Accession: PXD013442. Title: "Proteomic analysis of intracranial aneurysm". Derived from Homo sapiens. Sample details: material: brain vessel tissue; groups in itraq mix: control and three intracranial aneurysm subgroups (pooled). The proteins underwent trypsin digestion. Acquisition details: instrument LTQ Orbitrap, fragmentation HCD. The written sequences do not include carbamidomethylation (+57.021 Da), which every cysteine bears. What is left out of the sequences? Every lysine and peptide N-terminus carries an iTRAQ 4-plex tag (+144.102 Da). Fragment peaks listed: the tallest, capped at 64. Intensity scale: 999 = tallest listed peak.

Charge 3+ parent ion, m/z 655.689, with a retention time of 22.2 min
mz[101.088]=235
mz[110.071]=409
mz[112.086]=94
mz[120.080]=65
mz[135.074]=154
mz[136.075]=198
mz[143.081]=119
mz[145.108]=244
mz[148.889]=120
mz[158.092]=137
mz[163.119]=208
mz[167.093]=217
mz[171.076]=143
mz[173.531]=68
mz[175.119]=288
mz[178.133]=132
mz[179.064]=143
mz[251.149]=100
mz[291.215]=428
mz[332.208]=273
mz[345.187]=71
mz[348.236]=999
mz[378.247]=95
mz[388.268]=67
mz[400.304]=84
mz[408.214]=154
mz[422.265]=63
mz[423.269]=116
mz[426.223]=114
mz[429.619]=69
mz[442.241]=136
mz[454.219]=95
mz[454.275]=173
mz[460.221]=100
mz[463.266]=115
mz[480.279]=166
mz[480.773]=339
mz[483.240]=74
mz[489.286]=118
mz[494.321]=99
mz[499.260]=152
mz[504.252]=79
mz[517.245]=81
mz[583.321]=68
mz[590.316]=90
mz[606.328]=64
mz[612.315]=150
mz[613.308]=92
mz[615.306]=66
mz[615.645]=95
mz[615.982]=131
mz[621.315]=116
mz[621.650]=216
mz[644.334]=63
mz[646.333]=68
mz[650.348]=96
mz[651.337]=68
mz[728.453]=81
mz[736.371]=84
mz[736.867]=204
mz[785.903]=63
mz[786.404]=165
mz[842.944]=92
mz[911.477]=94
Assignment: HLVYESDQNKDGK [high]
Mods: only the fixed ones
Chemical formula: C77[13C]9H137N22[15N]3O27
Calculated mass: 1964.0329 Da
Intensity explained: 35%
Order not shown by the fragments: H1-L2, Y4-E5, S6-D7, Q8-K10
Assignments:
mz,ion
348.236,y2
291.215,y1
110.071,imm H
480.773,y6-NH3^2
145.108,intact tag
136.075,imm Y
480.279,y6-H2O^2
489.286,y6^2
463.266,y3
494.321,b3
590.316,y8^2
736.371,y10^2
785.903,y11^2